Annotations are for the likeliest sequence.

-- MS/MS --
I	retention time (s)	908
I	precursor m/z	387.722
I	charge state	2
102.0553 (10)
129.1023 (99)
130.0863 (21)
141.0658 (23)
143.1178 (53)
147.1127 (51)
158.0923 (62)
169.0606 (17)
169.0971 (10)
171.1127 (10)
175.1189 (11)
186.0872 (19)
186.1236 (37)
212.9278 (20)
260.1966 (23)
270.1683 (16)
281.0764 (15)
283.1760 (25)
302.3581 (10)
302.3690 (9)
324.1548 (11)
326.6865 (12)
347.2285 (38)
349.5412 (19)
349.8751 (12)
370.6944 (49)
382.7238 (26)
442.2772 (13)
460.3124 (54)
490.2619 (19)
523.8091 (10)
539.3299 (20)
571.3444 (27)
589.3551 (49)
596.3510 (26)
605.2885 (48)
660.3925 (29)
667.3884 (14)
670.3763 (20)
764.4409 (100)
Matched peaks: 147.1127 y1 +K | 260.1966 y2 +I | 347.2285 y3 +S | 460.3124 y4 +L | 589.3551 y5 +E | 660.3925 y6 +A | 186.0872 b2 +NA | 129.1023 y1-18 | 130.0863 y1-17 | 571.3444 y5-18 | 169.0606 b2-17 | 158.0923 a2 | 102.0553 Imm-E
Suggested sequence: NAELSIK
Est. probability: 99%
Mods: none
Monoisotopic mass: 773.4283 Da
Intensity explained: 44%
Backbone bonds with an ion: 6 of 6
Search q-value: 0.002
Neutral mass: 773.429 Da

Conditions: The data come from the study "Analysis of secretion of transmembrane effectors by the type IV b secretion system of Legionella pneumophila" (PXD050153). Sample source (organism): Legionella pneumophila. The digestion used trypsin. Fragmentation by HCD; spectra measured on Q Exactive.